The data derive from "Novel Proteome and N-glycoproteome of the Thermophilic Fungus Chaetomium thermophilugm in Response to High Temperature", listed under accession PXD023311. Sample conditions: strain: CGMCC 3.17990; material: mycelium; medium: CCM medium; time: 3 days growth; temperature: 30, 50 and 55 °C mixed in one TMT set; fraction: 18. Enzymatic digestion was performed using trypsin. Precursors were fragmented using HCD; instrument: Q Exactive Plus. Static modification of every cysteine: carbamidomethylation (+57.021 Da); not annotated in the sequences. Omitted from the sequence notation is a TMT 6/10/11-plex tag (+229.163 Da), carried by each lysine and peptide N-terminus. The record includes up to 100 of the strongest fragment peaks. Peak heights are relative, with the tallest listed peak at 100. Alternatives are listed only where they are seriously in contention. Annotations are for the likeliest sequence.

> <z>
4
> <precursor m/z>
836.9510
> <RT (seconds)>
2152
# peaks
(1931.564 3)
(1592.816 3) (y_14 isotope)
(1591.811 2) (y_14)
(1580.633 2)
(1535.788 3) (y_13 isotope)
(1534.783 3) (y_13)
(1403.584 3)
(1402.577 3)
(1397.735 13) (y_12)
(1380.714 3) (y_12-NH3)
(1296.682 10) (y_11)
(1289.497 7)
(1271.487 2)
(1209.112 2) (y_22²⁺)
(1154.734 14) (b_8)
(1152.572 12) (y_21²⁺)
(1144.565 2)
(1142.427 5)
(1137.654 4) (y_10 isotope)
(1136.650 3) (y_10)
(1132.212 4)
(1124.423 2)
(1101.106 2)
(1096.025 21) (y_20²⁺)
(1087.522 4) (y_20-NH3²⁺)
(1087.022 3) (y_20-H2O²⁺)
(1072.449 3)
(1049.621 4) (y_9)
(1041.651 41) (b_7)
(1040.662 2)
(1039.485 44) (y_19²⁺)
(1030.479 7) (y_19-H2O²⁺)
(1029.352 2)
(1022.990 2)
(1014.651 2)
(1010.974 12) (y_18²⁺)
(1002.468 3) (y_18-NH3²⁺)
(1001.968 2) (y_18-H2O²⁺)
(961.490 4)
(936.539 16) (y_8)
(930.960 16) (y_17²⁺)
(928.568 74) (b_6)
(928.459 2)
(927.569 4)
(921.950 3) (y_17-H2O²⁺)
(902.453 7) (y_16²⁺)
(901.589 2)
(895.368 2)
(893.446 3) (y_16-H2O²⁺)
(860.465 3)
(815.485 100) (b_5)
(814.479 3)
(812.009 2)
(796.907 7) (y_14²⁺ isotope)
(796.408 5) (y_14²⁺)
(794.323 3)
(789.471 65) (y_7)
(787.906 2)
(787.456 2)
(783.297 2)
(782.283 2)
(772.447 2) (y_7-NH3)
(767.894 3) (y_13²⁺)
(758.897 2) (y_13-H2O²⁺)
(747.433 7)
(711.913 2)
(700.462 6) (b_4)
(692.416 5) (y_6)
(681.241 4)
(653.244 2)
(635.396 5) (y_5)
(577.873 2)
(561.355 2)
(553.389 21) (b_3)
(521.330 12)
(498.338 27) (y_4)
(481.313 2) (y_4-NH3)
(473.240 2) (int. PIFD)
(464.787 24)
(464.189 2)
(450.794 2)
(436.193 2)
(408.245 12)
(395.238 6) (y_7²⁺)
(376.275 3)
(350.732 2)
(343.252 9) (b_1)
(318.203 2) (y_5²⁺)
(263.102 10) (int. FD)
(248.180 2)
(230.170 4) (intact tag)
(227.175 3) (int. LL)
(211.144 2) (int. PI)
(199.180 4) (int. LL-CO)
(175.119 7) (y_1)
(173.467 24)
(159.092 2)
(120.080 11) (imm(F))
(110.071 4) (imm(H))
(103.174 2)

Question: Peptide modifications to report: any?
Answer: No.

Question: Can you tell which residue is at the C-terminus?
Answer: R, arginine.

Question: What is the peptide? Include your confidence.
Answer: LPIFDLLLLGCGPDGHTCSLFPGHPLLR
Est. probability: 99%

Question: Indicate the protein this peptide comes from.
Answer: 6-phosphogluconolactonase (CTHT_0025400, G0S5Y8, Chaetomium thermophilum), residues 144 to 171.

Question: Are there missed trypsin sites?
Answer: There are none.

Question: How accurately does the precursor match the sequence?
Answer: By calculation the m/z is 836.9517, which means an error of -0.8 ppm.